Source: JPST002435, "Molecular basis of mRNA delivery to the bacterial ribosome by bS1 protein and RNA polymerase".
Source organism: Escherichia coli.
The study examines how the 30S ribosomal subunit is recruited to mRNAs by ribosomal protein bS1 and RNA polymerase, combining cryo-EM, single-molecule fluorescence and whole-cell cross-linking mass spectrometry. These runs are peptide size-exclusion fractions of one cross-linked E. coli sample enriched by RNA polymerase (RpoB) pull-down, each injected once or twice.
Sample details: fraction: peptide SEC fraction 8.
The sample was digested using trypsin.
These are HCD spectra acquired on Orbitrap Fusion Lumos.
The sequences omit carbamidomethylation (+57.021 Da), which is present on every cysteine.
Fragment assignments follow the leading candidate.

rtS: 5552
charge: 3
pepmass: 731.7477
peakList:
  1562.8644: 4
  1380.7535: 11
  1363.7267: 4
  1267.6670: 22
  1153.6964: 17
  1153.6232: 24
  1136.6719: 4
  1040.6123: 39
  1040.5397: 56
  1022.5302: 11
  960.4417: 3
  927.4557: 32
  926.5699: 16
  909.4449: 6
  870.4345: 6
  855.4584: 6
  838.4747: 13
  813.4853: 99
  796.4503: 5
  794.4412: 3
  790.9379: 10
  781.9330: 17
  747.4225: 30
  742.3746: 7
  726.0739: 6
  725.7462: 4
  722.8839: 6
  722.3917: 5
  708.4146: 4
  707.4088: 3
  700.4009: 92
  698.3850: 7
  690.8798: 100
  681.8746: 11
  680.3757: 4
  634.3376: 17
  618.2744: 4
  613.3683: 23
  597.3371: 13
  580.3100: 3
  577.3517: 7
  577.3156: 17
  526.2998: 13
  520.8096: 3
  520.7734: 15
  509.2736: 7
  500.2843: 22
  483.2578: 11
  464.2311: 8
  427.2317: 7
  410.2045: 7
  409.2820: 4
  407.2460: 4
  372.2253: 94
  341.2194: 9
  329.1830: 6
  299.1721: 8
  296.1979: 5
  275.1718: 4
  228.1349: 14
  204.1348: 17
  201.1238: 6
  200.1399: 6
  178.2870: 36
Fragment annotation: 813.4853 y8, 372.2253 y4, 700.4009 y7, 1040.5397 b11, 1040.6123 y10, 927.4557 b10, 1153.6232 b12, 613.3683 y6, 1267.6670 b13, 500.2843 y5, 204.1348 y2, 1153.6964 y11, 926.5699 y9, 228.1349 int QV, 526.2998 b5, 597.3371 b6, 483.2578 y5-NH3, 1022.5302 b11-H2O, 1380.7535 b14, 341.2194 int IQV, 299.1721 b3, 577.3517 y11++, 509.2736 b5-NH3, 427.2317 b4, 410.2045 b4-NH3, 698.3850 b7, 726.0739 precursor-NH3+++, 329.1830 int SLQ, 909.4449 b10-H2O, 870.4345 b9, 201.1238 int LS, 200.1399 int QV-CO, 1363.7267 b14-NH3, 407.2460 y8++, 680.3757 b7-H2O, 725.7462 precursor-H2O+++, 275.1718 y3, 1562.8644 b16-H2O, 1136.6719 y11-NH3, 580.3100 b6-NH3, 520.8096 y10++
Possible sequences:
1. QGIQVATGDGILNLLSLQPAGK (confidence 0.98)
Elemental formula: C96H165N27O31
Bonds covered: 17 of 21
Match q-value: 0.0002
Neutral mass: 2192.221 Da
Stretches of unproven order: Q1-I3, G8-D9, G21-K22